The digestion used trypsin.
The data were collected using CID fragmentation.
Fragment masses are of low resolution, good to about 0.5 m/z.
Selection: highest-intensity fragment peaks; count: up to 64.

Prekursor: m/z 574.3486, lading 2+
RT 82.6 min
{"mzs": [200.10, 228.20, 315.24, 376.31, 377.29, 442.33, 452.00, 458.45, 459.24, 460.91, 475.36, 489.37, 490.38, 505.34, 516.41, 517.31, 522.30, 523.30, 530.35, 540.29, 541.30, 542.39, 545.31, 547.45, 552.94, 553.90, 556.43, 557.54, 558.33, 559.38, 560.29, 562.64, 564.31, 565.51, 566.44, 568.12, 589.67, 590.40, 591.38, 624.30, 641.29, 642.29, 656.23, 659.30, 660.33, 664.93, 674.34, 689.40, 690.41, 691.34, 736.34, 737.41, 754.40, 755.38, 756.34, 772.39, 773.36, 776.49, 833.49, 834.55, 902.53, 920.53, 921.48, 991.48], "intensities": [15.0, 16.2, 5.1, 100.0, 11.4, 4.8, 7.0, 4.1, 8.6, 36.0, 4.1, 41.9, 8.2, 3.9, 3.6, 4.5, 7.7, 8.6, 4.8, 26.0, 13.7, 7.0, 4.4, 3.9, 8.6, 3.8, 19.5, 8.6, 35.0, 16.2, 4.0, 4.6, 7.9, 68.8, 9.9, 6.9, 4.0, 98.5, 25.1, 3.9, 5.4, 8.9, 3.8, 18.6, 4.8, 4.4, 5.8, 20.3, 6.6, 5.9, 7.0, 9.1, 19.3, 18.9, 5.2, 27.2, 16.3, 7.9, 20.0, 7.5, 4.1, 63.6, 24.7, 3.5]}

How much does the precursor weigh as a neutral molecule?
1146.683 Da. Working: subtract the proton mass 1.00728 from the m/z, then multiply by 2.

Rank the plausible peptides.
* NISGSVTLK[TMT6plex] (firm)

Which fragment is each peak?
376.31 [y1], 489.37 [y2], 590.40 [y3], 689.40 [y4], 776.49 [y5], 833.49 [y6], 920.53 [y7], 460.91 [y7(2+)], 517.31 [y8(2+)], 228.20 [b2], 315.24 [b3], 459.24 [b5], 558.33 [b6], 659.30 [b7], 772.39 [b8], 902.53 [y7-H2O], 540.29 [b6-H2O], 641.29 [b7-H2O], 642.29 [b7-NH3], 754.40 [b8-H2O], 200.10 [a2], 565.51 [precursor-H2O(2+)], 377.29 [y1+i], 490.38 [y2+i], 559.38 [b6+i], 591.38 [y3+i], 660.33 [b7+i], 690.41 [y4+i], 773.36 [b8+i], 834.55 [y6+i], 921.48 [y7+i]

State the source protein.
Protein PALS2 (PALS2, Q9NZW5), residues 196 to 204.

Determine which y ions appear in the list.
y1, y2, y3, y4, y5, y6, y7 and y8.

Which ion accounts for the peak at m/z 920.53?
The peak at m/z 920.53 comes from y7, that is, the last 7 residues (SGSVTLK), charge 1+.